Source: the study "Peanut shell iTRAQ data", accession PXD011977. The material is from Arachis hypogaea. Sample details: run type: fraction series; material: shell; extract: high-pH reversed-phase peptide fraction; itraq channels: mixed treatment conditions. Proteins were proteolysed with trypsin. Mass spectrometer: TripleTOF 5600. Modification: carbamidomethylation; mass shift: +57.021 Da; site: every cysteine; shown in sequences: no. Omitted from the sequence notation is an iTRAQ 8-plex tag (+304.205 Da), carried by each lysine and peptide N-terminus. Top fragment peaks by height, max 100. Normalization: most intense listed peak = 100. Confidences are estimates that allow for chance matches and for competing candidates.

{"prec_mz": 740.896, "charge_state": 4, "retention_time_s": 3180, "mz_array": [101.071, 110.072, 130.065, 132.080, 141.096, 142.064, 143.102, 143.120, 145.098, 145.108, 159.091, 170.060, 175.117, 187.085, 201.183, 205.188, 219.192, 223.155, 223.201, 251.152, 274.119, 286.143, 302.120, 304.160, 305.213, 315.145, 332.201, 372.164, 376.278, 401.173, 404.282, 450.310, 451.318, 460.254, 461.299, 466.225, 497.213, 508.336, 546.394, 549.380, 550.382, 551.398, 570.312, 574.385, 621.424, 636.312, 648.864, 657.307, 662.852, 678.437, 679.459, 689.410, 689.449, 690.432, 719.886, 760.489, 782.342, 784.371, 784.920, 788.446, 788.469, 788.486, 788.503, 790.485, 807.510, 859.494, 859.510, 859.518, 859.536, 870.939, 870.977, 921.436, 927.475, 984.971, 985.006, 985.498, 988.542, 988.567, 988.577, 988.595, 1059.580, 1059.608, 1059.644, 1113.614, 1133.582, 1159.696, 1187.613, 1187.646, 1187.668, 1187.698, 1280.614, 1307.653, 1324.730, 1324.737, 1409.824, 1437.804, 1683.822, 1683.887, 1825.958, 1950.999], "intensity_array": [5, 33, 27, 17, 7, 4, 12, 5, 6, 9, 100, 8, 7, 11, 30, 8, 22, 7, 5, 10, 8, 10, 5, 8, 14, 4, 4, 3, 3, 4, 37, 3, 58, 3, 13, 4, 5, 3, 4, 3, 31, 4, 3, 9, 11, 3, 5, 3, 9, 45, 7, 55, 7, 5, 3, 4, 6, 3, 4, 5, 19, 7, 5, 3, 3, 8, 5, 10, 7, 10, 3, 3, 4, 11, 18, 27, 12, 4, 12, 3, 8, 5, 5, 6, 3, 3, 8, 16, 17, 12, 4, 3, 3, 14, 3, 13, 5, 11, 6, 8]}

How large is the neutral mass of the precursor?
Using (m/z − 1.00728) × 4, the mass is 2959.555 Da.

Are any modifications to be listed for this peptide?
Nope.

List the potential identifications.
VGLDVAEAQHLMDGLDWQGAVK, probability 99%

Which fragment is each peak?
Imm-Q (101.071), Imm-H (110.072), Imm-W (159.091), internal-HL-CO (223.155), internal-HL (251.152), whole tag (305.213), internal-WQ (315.145), internal-WQG (372.164), b1 (404.282), y1 (451.318), b2 (461.299), a3 (546.394), y2 (550.382), b3 (574.385), y3 (621.424), b10(2+) (662.852), y4 (678.437), b4 (689.410), a5 (760.489), b12(2+) (784.920), b5 (788.486), b6 (859.518), b14(2+) (870.939), b15(2+) (927.475), b16(2+) (985.006), b7 (988.567), b8 (1059.608), b9 (1187.668), b10 (1324.730), b11 (1437.804), b13 (1683.887), b16-H2O (1950.999)

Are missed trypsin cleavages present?
Zero.

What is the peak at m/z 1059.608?
That's b8 at m/z 1059.608, in other words the first 8 residues (VGLDVAEA), charge 1+.

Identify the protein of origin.
Dienelactone hydrolase domain-containing protein (Ahy_B03g067178, A0A445A5Z7), residues 103 to 124.